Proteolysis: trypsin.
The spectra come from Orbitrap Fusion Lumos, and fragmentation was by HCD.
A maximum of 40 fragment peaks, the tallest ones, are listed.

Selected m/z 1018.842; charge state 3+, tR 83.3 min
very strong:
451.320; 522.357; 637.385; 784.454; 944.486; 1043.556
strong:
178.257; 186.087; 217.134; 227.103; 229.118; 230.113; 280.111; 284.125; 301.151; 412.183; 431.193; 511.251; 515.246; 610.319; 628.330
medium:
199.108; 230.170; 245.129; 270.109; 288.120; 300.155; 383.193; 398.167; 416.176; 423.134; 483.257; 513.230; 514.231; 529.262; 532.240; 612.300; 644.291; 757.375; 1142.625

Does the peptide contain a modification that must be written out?
Reportable modification: yes; carbamidomethylation on C21 and a TMTpro tag on K25.

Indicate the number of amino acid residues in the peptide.
The peptide is 25 residues long.

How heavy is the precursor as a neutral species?
Result 3053.504 Da; calc: (m/z − 1.00728) × 3.

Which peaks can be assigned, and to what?
* 451.320 = y1
* 522.357 = y2
* 637.385 = y3
* 784.454 = y4
* 944.486 = y5
* 1043.556 = y6
* 1142.625 = y7
* 229.118 = b2
* 300.155 = b3
* 529.262 = b5
* 628.330 = b6
* 757.375 = b7
* 383.193 = b4-H2O
* 511.251 = b5-H2O
* 610.319 = b6-H2O
* 186.087 = int GQ
* 199.108 = int TP
* 217.134 = int PF-CO
* 227.103 = int PE
* 230.113 = int TQ
* 245.129 = int PF
* 270.109 = int DAT-H2O
* 284.125 = int PEG
* 288.120 = int DAT
* 301.151 = int ATQ
* 412.183 = int PEGQ
* 416.176 = int DATQ
* 423.134 = int C(cam)FD
* 431.193 = int PFGE
* 532.240 = int PFGET

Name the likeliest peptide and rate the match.
IDATQVEVNPFGETPEGQVVC(cam)FDAK(tmtpro)
ID confidence: 99%